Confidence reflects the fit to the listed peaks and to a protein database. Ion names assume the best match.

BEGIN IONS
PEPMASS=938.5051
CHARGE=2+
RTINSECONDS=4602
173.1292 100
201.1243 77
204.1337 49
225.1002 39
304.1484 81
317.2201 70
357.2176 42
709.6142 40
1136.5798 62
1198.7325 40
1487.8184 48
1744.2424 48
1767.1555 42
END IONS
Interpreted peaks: 204.1337 y2 +GK; 317.2201 y3 +L; 1136.5798 y11; 201.1243 b2 +TV; 357.2176 b4 +VG; 173.1292 a2
Best match: TVVGVGQVGM[Oxidation]AC[Carbamidomethyl]AISILGK
Reliability: strong, 90%
Modifications: oxidation on M10 and carbamidomethylation on C12; Monoisotopic mass: 1874.9958 Da; Precursor error: -0.1 ppm; Explained intensity: 54%; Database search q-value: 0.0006; Source protein: L-lactate dehydrogenase B chain (LDHB, P07195); Residues: 25-43; Species: Homo sapiens; Observed mass: 1874.996 Da; Specificity: one end was not made by the enzyme; Stretches of unproven order: T1-V2, V3-G4, V5-V8, G9-I16, G18-K19

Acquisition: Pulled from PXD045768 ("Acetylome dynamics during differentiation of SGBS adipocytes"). The sample was prepared from Homo sapiens. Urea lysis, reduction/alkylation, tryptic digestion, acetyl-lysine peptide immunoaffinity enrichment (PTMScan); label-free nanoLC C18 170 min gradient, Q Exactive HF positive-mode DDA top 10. The sample: strain: SGBS; material: differentiating adipocytes (cells); treatment: adipogenic differentiation; extract: acetyl-lysine immunoaffinity enriched peptides. Proteins were cut into peptides with trypsin. The instrument was Q Exactive HF.